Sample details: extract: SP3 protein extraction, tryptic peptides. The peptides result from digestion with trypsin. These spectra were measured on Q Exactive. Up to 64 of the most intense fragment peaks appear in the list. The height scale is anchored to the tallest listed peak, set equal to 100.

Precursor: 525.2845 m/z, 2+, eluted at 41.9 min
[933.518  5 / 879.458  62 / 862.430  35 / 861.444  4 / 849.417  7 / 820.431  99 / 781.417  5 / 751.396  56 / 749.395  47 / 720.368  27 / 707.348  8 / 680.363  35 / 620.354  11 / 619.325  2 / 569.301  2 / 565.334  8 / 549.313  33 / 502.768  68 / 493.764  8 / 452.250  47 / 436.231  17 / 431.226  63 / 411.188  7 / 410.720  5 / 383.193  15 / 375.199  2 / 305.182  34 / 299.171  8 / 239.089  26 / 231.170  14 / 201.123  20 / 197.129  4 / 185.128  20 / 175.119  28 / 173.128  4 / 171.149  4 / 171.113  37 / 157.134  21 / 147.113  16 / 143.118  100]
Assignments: [(143.118, "a2"), (147.113, "y1"), (171.113, "b2"), (299.171, "b3"), (305.182, "y3"), (431.226, "y8-H2O^2+"), (452.250, "y4"), (565.334, "y5"), (680.363, "y6"), (751.396, "y7"), (861.444, "y8-H2O"), (862.430, "y8-NH3"), (879.458, "y8")]
Possible peptides:
1. AVQAN[Deamidated]IFGTK (prob. 0.99)
Modifications: deamidation on N5; Elemental formula: C47H76N12O15; Precursor error: -0.8 ppm; Intensity explained: 50%; Bonds covered: 7 of 9; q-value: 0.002; Measured neutral mass: 1048.554 Da; Residues the ladder does not order: A1-V2, G8-T9